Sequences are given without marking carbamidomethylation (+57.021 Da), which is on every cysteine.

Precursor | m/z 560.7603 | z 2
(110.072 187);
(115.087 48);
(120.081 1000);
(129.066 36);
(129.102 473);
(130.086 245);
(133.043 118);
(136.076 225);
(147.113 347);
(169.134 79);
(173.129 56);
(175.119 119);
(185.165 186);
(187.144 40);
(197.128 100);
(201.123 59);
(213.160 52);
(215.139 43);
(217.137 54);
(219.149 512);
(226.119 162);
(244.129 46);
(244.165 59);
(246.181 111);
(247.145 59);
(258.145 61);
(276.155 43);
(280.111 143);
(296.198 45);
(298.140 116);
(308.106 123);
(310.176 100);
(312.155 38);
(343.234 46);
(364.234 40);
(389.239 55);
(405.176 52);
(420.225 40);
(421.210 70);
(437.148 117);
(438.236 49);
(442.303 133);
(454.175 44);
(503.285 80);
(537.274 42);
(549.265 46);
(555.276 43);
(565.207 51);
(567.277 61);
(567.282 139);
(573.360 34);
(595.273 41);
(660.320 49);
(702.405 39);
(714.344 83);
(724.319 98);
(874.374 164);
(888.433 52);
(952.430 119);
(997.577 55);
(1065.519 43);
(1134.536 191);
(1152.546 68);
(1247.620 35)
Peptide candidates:
* FVCFEQYK | very high, 99%
Modified residues: only the fixed ones
Matched intensity: 56%
Backbone bonds with an ion: 6 of 7
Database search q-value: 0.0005
Precursor neutral mass: 1119.506 Da
Fragment assignments: 147.113 [y1], 310.176 [y2], 438.236 [y3], 567.277 [y4], 714.344 [y5], 874.374 [y6], 247.145 [b2], 129.102 [y1-18], 130.086 [y1-17], 420.225 [y3-18], 421.210 [y3-17], 549.265 [y4-18], 219.149 [a2], 280.111 [int CF-28], 308.106 [int CF], 405.176 [int FEQ], 437.148 [int CFE], 565.207 [int CFEQ], 120.081 [F immonium], 133.043 [C(cam) immonium], 136.076 [Y immonium]

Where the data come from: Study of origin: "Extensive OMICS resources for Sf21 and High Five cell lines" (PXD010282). The study's record names Spodoptera frugiperda and Trichoplusia ni. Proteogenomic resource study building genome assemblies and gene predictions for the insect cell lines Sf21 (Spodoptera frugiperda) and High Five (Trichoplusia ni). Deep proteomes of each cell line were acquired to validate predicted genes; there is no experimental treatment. Experimental condition: strain: Sf21; material: cells; extract: tryptic peptides, high pH reversed-phase prefractionated; method: MaxQuant Andromeda peak list, HCD FTMS. The digesting enzyme was trypsin. Note that fragments of known charge are reported as if singly charged.